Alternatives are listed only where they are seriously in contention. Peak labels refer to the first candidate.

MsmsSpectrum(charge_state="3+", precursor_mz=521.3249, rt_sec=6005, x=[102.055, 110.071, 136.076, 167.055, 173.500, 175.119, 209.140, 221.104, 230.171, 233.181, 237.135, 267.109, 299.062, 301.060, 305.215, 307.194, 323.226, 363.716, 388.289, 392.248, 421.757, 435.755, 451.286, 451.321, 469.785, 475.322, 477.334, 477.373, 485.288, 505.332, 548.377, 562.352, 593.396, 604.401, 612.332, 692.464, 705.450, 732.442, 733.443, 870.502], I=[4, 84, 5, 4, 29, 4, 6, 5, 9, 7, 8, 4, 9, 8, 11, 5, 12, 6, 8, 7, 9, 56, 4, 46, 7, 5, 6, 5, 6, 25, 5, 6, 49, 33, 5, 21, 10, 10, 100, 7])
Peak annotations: y1 +K(tmtpro) (451.321); y3 +AA (593.396); y4 +V (692.464); b1 +(tmtpro)-S (392.248); b2 +I (505.332); b3 +V (604.401); b4 +E (733.443); b5 +H (870.502); b5^2+ (435.755); b6^2+ +V (485.288); a2 (477.334); a4 (705.450); int(HV-CO) (209.140); int(HV) (237.135); int(EH) (267.109); Imm-E (102.055); Imm-H (110.071); intact tag (305.215)
Call: (tmtpro)-SIVEHVAAK(tmtpro)
Probability correct: 0.99
PTMs: a TMTpro tag on the N-terminus and a TMTpro tag on K9; Molecular formula: C58[13C]14H122N14[15N]4O19; Calculated mass: 1560.9485 Da; Intensity explained: 74%; Bonds covered: 7 of 8; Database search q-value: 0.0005; Source protein: Phosphoserine phosphatase (Psph, Q99LS3); Species: Mus musculus; Neutral mass: 1560.953 Da; Order not shown by the fragments: none

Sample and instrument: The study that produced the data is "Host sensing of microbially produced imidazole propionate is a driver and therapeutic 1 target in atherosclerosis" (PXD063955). The biological source of the sample is Mus musculus. Cells lysed in 2% SDS/TCEP buffer with protease and phosphatase inhibitors, boiled, clarified; protein digested and analysed by LC-MS/MS on an Orbitrap Fusion, likely isobaric-labelled multiplexes with peptide fractions. For digestion, trypsin was used. Instrument = Orbitrap Fusion; fragmentation = HCD.